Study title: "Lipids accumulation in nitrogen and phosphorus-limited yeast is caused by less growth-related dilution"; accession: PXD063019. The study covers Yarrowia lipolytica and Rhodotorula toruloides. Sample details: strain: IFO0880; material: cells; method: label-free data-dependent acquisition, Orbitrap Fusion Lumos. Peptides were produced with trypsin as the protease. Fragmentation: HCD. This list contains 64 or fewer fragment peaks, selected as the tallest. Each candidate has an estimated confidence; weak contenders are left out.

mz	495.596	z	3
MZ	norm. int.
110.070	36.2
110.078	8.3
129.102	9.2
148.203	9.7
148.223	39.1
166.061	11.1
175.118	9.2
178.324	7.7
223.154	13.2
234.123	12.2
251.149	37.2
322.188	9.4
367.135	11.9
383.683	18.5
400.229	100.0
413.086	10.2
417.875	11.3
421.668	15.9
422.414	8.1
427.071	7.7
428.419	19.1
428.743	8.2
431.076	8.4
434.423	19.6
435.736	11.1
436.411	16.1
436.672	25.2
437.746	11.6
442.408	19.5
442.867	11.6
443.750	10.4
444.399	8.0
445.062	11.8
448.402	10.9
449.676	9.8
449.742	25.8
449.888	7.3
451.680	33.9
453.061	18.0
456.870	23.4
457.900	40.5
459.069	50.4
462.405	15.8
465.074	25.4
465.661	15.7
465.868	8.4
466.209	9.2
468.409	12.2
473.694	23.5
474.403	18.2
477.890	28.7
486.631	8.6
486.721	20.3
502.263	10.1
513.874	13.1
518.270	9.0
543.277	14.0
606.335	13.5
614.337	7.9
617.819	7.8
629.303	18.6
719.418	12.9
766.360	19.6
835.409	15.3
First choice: LHAQGLVHNDPGAR
Match confidence: confident, 99%
Formula: C63H101N23O19
Calculated mass: 1483.7644 Da
Matched intensity: 33%
Cleavages seen: 8 of 13
From protein: FGENESH: predicted gene_15.96 protein (FGENESH: predicted gene_15.96, A0A0K3CMR6)
Protein positions: 890-903
Measured neutral mass: 1483.766 Da
Order not fixed by the main ion series: G5-V7, N9-D10, P11-A13
Assigned peaks:
400.229: y4
457.900: y13+++
251.149: b2
110.070: Imm-H
766.360: y7
629.303: y6
383.683: y7++
543.277: b10++
223.154: a2
719.418: b7
367.135: int(HND)
322.188: b3
175.118: y1
518.270: y10++
428.743: b8++
617.819: y12++